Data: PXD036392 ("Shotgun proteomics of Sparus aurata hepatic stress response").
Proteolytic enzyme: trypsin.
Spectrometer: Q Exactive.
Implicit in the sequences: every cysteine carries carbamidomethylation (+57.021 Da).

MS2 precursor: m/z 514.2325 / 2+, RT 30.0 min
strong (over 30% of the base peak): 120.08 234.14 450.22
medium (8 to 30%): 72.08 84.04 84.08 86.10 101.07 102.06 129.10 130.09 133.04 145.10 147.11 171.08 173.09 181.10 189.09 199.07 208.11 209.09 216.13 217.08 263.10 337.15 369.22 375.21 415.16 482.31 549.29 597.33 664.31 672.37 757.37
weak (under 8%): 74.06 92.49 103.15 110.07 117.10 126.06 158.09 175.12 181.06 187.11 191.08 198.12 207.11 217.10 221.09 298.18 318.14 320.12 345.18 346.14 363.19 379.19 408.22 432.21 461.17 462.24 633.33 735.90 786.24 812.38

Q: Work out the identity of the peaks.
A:
  147.11 y1+
  234.14 y2+
  363.19 y3+
  450.22 y4+
  549.29 y5+
  664.31 y6+
  217.08 b2+
  129.10 y1-H2O+
  130.09 y1-NH3+
  216.13 y2-H2O+
  345.18 y3-H2O+
  432.21 y4-H2O+
  217.10 y4-NH3++
  199.07 b2-H2O+
  346.14 b3-H2O+
  461.17 b4-H2O+
  102.06 a1+
  189.09 a2+
  187.11 internal VS
  263.10 internal FD
  72.08 immonium V
  84.04 immonium E-H2O
  84.08 immonium K-NH3
  120.08 immonium F

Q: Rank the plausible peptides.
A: ESFDVSESK
Match confidence: secure, 99%
Alternatives: none
Another precursor seems to contribute: TAVCDIPPR (2+, m/z 514.76): b2+ 173.09, y1+ 175.12, y3+ 369.22, y4+ 482.31, y5+ 597.33, y6+ 757.37